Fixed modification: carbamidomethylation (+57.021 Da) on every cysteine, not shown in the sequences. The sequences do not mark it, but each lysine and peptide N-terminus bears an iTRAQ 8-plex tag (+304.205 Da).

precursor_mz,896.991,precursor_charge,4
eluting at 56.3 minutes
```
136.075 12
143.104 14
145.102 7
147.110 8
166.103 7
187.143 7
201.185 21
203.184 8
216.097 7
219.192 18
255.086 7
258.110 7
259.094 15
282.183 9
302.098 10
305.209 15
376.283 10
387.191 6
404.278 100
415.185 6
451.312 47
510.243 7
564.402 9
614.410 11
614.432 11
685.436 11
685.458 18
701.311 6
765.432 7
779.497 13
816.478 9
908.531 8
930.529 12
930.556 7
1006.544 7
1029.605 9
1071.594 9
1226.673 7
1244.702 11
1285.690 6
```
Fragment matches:
m/z 451.31: y(1) +K
m/z 564.40: y(2) +I
m/z 779.50: y(4) +TN
m/z 908.53: y(5) +E
m/z 1071.59: y(6) +Y
m/z 1285.69: y(8) +DV
m/z 404.28: b(1) +V
m/z 614.41: b(3) +PI
m/z 685.46: b(4) +A
m/z 930.53: b(6) +MN
m/z 1029.61: b(7) +V
m/z 1244.70: b(9) +NT
m/z 1226.67: b(9)-H2O
m/z 376.28: a(1)
m/z 216.10: internal NT
m/z 258.11: internal AAD
m/z 302.10: internal DDA
m/z 136.08: Y immonium
Call: VPIAMNVNTIDDALSAEVAADVYETNIK, 0.90
Modifications: only the fixed ones | Formula: C143[13C]14H258N38[15N]2O52S | Intensity explained: 59% | Measured neutral mass: 3583.935 Da

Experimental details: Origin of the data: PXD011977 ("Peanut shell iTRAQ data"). This sample is of Arachis hypogaea origin. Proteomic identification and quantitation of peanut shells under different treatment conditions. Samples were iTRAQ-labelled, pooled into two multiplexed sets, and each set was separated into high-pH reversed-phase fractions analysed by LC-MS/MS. Sample details: run type: fraction series; material: shell; extract: high-pH reversed-phase peptide fraction; itraq channels: mixed treatment conditions. The proteins underwent trypsin digestion. The instrument was TripleTOF 5600.